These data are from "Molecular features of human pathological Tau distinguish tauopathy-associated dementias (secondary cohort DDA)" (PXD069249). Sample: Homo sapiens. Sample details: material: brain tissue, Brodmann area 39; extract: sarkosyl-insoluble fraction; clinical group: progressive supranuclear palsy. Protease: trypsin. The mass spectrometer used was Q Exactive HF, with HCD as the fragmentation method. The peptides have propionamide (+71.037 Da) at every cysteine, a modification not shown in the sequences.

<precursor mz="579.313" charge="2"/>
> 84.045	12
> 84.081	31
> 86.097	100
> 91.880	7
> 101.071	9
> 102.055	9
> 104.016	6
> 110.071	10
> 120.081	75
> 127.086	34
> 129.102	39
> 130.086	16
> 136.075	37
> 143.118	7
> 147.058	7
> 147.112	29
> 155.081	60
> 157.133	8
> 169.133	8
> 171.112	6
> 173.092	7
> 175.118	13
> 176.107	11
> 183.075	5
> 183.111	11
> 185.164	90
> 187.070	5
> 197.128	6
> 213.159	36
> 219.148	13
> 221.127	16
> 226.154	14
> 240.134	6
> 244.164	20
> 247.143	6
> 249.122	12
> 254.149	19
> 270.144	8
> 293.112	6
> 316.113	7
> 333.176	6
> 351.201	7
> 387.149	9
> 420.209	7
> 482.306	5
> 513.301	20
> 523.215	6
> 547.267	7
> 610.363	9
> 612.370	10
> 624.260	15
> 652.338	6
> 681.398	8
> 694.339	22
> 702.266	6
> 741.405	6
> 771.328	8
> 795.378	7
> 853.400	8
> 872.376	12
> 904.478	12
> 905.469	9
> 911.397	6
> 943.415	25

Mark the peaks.
b_2+	155.081
y_1-H2O+	129.102
imm. Y	136.075
a_2+	127.086
imm. K-NH3	84.081
y_1+	147.112
y_5+	513.301
y_2+	244.164
b_3+	254.149
y_1-NH3+	130.086
a_3+	226.154
y_8+	904.478
imm. E-H2O	84.045
y_6+	612.370
imm. E	102.055
int(PAT)	270.144
y_7+	741.405

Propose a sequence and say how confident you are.
1. GPVYEVPATPK 0.99

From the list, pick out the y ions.
y1, y2, y5, y6, y7 and y8.

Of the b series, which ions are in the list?
b2 and b3.